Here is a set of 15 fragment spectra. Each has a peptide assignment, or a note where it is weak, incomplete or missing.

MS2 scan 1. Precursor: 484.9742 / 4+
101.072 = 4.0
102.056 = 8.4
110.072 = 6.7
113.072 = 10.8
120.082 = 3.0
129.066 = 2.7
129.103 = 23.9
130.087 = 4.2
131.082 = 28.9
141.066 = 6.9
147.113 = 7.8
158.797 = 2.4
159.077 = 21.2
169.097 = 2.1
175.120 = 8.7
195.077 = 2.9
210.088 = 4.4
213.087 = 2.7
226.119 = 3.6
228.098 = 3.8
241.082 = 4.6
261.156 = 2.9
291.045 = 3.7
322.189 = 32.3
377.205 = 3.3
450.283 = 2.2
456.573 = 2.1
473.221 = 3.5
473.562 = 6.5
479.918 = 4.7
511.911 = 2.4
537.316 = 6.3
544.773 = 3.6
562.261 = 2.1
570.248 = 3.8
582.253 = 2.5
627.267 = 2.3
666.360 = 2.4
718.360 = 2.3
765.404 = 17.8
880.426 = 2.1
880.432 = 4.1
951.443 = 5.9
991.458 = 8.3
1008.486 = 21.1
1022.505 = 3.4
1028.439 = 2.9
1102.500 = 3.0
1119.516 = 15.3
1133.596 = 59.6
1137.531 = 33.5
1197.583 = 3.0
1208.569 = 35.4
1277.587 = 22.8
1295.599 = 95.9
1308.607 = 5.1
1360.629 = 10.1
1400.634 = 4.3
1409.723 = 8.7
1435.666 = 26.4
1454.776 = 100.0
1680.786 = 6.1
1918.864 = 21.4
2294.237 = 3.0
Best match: QEEERQDGGQNESFKR (90%)
Monoisotopic mass: 1935.8671 Da | Organism: Homo sapiens
Matched peaks: 101.072 -> a1; 102.056 -> imm E; 120.082 -> imm F; 175.120 -> y1; 241.082 -> b2-NH3; 450.283 -> y3; 537.316 -> y4; 627.267 -> b11-H2O^2; 666.360 -> y5; 1022.505 -> y9; 1119.516 -> y10-H2O; 1137.531 -> y10

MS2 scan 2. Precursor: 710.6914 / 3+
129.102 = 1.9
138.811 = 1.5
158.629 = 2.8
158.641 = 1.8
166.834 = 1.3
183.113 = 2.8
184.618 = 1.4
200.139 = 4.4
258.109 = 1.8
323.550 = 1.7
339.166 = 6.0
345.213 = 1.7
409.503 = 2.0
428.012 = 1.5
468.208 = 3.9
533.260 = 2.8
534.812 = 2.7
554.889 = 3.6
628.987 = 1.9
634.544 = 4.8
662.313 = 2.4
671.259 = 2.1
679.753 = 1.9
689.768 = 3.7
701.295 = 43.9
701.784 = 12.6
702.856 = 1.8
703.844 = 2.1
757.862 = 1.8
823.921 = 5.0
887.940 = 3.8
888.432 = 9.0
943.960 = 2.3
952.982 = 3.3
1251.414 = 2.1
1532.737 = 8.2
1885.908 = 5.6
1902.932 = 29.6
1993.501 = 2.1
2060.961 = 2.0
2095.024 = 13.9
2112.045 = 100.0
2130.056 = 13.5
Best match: QVQELQGQRQEEAMKAEK (60%)
Matched peaks: 129.102 -> y1-H2O; 200.139 -> a2; 339.166 -> b3-NH3; 468.208 -> b4-NH3; 702.856 -> y12^2; 757.862 -> y13-H2O^2; 887.940 -> y15^2; 1532.737 -> y13; 1885.908 -> y16-NH3; 1902.932 -> y16; 2130.056 -> parent

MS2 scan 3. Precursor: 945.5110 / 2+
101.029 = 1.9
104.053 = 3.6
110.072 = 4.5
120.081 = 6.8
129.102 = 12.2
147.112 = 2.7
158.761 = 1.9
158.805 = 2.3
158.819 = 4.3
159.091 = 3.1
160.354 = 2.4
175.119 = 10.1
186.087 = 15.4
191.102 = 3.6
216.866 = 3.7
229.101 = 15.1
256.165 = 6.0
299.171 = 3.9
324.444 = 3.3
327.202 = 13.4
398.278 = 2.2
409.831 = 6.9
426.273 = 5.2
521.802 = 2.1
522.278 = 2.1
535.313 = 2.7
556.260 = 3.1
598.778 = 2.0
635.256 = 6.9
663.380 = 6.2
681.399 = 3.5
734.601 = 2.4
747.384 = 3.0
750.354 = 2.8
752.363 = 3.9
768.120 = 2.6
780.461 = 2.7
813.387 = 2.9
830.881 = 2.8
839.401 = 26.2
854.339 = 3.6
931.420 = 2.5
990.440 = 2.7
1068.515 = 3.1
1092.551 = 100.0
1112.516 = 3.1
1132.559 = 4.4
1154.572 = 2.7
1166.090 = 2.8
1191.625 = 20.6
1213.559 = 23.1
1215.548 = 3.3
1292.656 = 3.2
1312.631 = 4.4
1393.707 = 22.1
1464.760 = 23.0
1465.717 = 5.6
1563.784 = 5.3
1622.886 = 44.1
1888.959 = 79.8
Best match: LAAAVATTVPFSATMSPVR (90%)
Monoisotopic mass: 1889.0081 Da | Organism: Homo sapiens
Matched peaks: 104.053 -> imm M; 120.081 -> imm F; 175.119 -> y1; 256.165 -> b3; 327.202 -> b4; 398.278 -> a5; 426.273 -> b5; 681.399 -> b8-H2O; 780.461 -> b9-H2O; 1092.551 -> y10; 1191.625 -> y11; 1292.656 -> y12; 1393.707 -> y13; 1464.760 -> y14

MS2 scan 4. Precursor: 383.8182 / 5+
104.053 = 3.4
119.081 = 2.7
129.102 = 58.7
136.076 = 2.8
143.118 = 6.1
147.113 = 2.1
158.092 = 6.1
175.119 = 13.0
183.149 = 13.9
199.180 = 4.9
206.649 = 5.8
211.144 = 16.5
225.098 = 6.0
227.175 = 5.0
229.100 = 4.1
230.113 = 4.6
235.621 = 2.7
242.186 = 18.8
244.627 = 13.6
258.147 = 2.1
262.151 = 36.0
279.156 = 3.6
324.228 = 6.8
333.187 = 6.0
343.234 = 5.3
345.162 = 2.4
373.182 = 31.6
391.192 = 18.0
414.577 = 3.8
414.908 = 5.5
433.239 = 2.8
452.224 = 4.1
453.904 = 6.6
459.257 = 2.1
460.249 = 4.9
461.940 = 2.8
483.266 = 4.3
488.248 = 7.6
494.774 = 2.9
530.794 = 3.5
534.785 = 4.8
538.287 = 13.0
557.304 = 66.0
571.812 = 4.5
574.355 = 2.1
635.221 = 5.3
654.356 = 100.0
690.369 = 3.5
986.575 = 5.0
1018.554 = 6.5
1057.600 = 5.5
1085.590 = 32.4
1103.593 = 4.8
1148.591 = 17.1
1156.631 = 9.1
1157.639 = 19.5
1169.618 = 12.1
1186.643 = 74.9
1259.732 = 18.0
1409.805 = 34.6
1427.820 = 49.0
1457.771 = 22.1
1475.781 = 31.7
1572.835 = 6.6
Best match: LKTPPRPQGQRPAPESR (99%)
Monoisotopic mass: 1914.0548 Da | Organism: Homo sapiens
Matched peaks: 158.092 -> y1-NH3; 175.119 -> y1; 235.621 -> y4-H2O^2; 242.186 -> b2; 244.627 -> y4^2; 262.151 -> y2; 343.234 -> b3; 373.182 -> y3-H2O; 391.192 -> y3; 460.249 -> y12^3; 488.248 -> y4; 1259.732 -> b11; 1409.805 -> b13-H2O; 1427.820 -> b13; 1457.771 -> y13-H2O; 1475.781 -> y13; 1572.835 -> y14

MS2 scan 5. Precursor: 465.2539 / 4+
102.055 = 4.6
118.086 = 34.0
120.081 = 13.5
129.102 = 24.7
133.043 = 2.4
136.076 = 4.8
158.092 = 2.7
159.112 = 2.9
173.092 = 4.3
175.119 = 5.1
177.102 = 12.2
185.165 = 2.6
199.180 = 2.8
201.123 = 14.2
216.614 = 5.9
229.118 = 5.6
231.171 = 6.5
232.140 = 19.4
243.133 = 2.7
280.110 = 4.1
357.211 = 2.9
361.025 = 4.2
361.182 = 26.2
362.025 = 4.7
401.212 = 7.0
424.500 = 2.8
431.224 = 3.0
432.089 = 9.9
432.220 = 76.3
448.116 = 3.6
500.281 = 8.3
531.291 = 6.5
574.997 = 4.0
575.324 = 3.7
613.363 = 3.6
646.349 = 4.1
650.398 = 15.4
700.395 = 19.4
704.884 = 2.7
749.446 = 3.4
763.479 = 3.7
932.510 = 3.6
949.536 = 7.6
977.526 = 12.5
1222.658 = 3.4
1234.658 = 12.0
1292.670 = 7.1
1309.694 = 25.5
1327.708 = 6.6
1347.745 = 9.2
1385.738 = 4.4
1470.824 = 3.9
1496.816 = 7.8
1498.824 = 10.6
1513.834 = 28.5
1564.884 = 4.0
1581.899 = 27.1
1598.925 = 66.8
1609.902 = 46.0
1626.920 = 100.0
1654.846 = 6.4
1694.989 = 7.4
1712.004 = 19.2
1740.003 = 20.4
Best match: QLKEEEKILESVAEGR (90%)
Monoisotopic mass: 1856.9844 Da | Organism: Homo sapiens
Matched peaks: 102.055 -> imm E; 158.092 -> y1-NH3; 175.119 -> y1; 216.614 -> y4^2; 232.140 -> y2; 361.182 -> y3; 432.220 -> y4; 531.291 -> y5; 704.884 -> b12-H2O^2; 1222.658 -> b10-H2O; 1309.694 -> b11-H2O; 1327.708 -> b11

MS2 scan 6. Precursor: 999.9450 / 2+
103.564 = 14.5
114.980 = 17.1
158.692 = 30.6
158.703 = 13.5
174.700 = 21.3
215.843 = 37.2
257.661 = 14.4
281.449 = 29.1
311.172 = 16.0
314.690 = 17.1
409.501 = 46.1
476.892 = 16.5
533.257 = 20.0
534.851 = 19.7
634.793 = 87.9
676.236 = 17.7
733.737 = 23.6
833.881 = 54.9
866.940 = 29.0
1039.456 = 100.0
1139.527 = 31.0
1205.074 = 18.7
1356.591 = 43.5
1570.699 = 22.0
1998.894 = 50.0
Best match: SMNPNVSMVSSASSSPSSSR (60%)
Matched peaks: 311.172 -> internal PNV; 533.257 -> y5; 833.881 -> y17^2; 1039.456 -> y11; 1356.591 -> y14; 1998.894 -> parent

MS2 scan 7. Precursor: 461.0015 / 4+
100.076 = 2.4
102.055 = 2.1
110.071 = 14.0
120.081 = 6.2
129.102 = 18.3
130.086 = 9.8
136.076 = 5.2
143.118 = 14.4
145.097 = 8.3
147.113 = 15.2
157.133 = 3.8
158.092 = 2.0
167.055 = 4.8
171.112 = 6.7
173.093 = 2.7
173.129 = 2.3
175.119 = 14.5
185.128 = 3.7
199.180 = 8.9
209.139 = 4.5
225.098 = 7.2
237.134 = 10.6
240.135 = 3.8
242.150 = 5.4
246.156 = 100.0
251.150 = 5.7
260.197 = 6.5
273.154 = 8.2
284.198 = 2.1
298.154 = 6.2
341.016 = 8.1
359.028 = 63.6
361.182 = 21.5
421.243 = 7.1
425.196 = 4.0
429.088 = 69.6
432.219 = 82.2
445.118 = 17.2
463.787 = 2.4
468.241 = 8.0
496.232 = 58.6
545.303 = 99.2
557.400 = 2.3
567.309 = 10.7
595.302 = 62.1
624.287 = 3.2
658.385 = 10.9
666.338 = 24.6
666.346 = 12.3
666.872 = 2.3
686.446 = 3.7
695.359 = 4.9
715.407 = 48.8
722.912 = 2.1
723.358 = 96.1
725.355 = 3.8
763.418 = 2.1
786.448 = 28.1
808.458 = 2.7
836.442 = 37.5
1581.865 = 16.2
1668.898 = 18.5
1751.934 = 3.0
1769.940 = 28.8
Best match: ATSHIC[Carbamidomethyl]EVEKEIALLK (90%)
Monoisotopic mass: 1839.9764 Da | Organism: Homo sapiens
Matched peaks: 102.055 -> imm E; 110.071 -> imm H; 129.102 -> y1-H2O; 130.086 -> y1-NH3; 145.097 -> a2; 147.113 -> y1; 173.093 -> b2; 260.197 -> y2; 463.787 -> y8-NH3^2; 557.400 -> y5; 686.446 -> y6; 722.912 -> y12^2; 1581.865 -> y13; 1668.898 -> y14; 1751.934 -> y15-H2O; 1769.940 -> y15

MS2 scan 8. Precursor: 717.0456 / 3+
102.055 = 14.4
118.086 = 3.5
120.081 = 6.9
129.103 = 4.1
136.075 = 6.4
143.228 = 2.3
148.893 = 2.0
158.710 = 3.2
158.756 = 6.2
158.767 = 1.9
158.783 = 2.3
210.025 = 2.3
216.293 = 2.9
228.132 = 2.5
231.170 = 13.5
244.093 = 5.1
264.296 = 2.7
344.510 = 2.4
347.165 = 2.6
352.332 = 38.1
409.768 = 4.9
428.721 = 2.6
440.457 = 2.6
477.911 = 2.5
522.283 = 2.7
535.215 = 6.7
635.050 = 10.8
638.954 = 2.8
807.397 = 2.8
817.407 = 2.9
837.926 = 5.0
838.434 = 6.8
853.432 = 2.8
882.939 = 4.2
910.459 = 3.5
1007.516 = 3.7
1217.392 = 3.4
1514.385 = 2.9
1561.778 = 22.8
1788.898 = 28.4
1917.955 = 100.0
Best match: GFREVVETQEGKTTIIEGR (40%) or VGEFSGANKEKLEATINELV as its M+1 isotope (10%)
Matched peaks, taking the likeliest candidate: 102.055 -> imm E; 120.081 -> imm F; 817.407 -> b7; 838.434 -> b15^2; 1788.898 -> y16; 1917.955 -> b17

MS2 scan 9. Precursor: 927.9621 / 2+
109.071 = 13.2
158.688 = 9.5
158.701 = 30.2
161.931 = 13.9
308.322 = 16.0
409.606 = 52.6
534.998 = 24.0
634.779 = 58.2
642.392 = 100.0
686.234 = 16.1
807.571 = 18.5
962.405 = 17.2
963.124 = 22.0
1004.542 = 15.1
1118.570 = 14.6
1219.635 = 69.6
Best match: C[Carbamidomethyl]FNTLTNSFQPSLLGR (60%)
Matched peaks: 642.392 -> y6; 1004.542 -> y9; 1219.635 -> y11

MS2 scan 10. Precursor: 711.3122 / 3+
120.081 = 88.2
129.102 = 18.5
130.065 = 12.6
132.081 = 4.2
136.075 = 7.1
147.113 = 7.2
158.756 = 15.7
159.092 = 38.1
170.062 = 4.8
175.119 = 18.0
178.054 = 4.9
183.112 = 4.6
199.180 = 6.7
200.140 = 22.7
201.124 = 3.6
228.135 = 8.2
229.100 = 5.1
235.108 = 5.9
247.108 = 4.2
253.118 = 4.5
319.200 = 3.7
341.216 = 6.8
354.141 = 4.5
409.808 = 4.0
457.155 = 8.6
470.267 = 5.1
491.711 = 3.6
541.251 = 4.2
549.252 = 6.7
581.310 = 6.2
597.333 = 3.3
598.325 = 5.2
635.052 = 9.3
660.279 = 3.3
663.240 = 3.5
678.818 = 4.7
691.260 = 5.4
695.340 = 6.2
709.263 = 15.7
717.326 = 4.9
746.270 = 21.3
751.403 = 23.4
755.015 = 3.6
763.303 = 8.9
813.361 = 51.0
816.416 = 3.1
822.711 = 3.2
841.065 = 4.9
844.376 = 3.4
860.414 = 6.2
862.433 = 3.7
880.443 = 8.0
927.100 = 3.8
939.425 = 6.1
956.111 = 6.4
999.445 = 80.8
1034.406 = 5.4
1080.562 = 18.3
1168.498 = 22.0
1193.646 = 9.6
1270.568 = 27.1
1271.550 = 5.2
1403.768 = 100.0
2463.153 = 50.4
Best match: QYANDNGVDGVWTYDDATK (90%)
Monoisotopic mass: 2130.9130 Da | Organism: Streptococcus sp.
Matched peaks: 129.102 -> y1-H2O; 136.075 -> imm Y; 147.113 -> y1; 159.092 -> imm W; 319.200 -> y3; 491.711 -> y8-NH3^2; 541.251 -> y9-NH3^2; 549.252 -> y5; 746.270 -> b7-NH3; 763.303 -> b7; 813.361 -> y7; 999.445 -> y8; 1034.406 -> b10; 1270.568 -> y11

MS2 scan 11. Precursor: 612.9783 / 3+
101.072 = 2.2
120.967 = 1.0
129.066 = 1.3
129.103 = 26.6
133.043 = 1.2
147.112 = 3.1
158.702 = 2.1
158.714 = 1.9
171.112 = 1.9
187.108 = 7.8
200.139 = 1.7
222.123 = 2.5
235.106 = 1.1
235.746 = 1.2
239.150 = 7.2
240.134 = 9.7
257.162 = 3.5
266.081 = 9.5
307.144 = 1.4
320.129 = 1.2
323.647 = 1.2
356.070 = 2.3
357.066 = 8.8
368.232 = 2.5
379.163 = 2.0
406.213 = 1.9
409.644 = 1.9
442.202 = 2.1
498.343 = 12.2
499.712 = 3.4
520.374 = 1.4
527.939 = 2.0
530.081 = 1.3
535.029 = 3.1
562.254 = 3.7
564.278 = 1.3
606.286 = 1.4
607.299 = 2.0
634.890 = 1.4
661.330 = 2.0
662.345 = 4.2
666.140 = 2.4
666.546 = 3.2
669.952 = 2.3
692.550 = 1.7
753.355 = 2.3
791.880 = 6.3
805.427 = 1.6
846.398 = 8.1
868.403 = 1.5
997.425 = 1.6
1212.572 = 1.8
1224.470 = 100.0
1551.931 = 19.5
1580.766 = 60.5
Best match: KQPTGLSKEDFAEVC[Carbamidomethyl]K (99%)
Monoisotopic mass: 1835.9087 Da | Organism: Homo sapiens
Matched peaks: 101.072 -> imm Q; 129.103 -> y1-H2O; 133.043 -> imm C(cam); 147.112 -> y1; 239.150 -> b2-H2O; 240.134 -> b2-NH3; 257.162 -> b2; 307.144 -> y2; 406.213 -> y3; 606.286 -> y5; 607.299 -> parent-NH3^3; 753.355 -> y6; 846.398 -> y15-NH3^2; 868.403 -> y7; 997.425 -> y8; 1212.572 -> y10; 1580.766 -> y14

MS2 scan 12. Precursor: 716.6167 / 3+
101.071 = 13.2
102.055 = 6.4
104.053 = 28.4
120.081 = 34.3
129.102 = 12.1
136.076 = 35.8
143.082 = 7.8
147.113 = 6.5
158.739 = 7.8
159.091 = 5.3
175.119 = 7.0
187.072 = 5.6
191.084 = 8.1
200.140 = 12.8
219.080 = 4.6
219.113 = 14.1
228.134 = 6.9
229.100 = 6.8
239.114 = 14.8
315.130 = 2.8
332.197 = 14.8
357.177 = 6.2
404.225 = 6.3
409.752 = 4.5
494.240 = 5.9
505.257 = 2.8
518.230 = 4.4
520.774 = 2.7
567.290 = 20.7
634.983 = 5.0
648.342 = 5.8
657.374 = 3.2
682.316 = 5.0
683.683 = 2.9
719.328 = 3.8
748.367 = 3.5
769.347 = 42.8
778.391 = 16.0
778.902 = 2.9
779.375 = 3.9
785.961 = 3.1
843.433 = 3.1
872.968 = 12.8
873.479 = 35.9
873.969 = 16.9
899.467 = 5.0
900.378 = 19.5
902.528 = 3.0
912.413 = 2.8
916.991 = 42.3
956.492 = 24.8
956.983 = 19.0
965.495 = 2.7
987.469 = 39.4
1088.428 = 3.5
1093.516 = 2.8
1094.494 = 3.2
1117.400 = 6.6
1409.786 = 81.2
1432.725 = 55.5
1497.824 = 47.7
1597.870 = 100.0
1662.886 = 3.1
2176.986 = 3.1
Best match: SMGYDDLDYGMMSDYGTAR (90%)
Monoisotopic mass: 2146.8282 Da | Organism: Homo sapiens
Matched peaks: 104.053 -> imm M; 136.076 -> imm Y; 175.119 -> y1; 191.084 -> a2; 219.080 -> b2; 404.225 -> y4; 567.290 -> y5; 682.316 -> y6; 769.347 -> y7

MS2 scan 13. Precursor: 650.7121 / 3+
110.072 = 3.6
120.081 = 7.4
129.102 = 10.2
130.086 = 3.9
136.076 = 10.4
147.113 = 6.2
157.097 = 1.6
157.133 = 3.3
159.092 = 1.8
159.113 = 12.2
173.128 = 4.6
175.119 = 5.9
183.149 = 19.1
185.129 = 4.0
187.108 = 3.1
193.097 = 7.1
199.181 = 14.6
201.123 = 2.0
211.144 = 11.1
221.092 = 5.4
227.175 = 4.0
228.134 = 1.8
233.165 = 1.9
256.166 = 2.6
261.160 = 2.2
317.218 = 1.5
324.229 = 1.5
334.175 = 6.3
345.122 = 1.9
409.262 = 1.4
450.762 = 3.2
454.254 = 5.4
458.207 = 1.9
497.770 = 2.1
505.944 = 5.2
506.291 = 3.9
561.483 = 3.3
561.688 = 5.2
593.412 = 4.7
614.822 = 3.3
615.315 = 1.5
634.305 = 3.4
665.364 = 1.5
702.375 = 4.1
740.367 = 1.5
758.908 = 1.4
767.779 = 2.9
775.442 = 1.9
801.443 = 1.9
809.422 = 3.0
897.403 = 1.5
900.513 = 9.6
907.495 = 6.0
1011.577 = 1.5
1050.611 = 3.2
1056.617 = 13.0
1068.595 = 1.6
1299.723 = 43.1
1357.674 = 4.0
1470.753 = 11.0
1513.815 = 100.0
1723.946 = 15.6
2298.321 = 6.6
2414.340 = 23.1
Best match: LLPLPSC[Carbamidomethyl]LPALASSQVKR (80%) or LLPLRFVRISVQDHEK (10%)
Matched peaks, taking the likeliest candidate: 175.119 -> y1; 199.181 -> a2; 227.175 -> b2; 256.166 -> internal ALA; 324.229 -> b3; 345.122 -> internal PSC[Carbamidomethyl]; 458.207 -> internal LPSC[Carbamidomethyl]; 665.364 -> y12^2; 775.442 -> y7; 1056.617 -> y10; 1513.815 -> y14; 1723.946 -> y16

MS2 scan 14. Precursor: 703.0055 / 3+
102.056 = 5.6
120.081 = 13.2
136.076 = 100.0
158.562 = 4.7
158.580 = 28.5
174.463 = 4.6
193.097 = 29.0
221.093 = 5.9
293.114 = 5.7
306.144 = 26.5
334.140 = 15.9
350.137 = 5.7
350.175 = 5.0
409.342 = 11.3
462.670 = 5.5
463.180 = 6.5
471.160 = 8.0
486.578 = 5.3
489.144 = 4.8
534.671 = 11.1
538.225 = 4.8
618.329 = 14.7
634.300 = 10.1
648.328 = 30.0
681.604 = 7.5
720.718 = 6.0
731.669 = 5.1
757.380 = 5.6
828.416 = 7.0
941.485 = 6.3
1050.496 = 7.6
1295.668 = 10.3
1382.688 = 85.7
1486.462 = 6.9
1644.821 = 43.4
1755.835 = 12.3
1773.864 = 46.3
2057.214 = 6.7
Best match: [Acetyl]-AGYEYVSPEQLAGFDKYK (90%)
Monoisotopic mass: 2105.9946 Da | Organism: Homo sapiens
Matched peaks: 102.056 -> imm E; 120.081 -> imm F; 136.076 -> imm Y; 193.097 -> internal GY-CO; 221.093 -> internal GY; 293.114 -> internal YE; 306.144 -> a3; 334.140 -> b3; 463.180 -> b4; 648.328 -> y11^2; 757.380 -> y6; 828.416 -> y7; 1295.668 -> y11; 1382.688 -> y12; 1644.821 -> y14; 1755.835 -> y15-H2O; 1773.864 -> y15

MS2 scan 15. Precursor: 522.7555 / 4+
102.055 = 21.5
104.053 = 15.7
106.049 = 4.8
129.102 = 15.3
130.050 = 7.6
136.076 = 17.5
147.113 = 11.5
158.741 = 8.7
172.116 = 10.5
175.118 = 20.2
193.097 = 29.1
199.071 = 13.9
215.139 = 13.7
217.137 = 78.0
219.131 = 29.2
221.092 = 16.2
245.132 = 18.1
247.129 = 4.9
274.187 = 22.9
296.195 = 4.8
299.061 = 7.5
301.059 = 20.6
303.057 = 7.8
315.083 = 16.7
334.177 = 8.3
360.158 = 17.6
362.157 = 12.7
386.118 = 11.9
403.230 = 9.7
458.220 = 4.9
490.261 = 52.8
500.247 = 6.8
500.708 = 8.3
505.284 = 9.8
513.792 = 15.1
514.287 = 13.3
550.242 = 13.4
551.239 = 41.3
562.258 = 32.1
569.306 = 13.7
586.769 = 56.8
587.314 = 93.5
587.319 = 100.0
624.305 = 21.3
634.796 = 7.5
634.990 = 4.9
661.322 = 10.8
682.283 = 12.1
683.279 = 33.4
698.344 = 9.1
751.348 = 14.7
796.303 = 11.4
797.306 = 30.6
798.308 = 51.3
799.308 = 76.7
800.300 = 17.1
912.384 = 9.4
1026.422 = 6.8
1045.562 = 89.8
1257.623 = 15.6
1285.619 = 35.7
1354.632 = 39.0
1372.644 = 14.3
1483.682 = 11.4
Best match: GYLNKDTHDQLSEPSEVR (99%)
Monoisotopic mass: 2086.9920 Da | Organism: Homo sapiens
Matched peaks: 102.055 -> imm E; 136.076 -> imm Y; 175.118 -> y1; 193.097 -> a2; 221.092 -> b2; 274.187 -> y2; 334.177 -> b3; 403.230 -> y3; 458.220 -> b12^3; 490.261 -> y4; 569.306 -> y5-H2O; 586.769 -> b10^2; 587.314 -> y5; 634.796 -> b11-NH3^2; 698.344 -> y6-H2O; 751.348 -> b13^2; 1257.623 -> a11; 1285.619 -> b11; 1354.632 -> b12-H2O; 1372.644 -> b12; 1483.682 -> b13-H2O

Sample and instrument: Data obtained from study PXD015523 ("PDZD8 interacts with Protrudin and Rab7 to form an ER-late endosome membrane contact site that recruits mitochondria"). Organism: Homo sapiens. The protease used was trypsin. Instrument | Q Exactive Plus. Peaks come from MaxQuant's processed lists, in which most multiply charged fragments are given as 1+.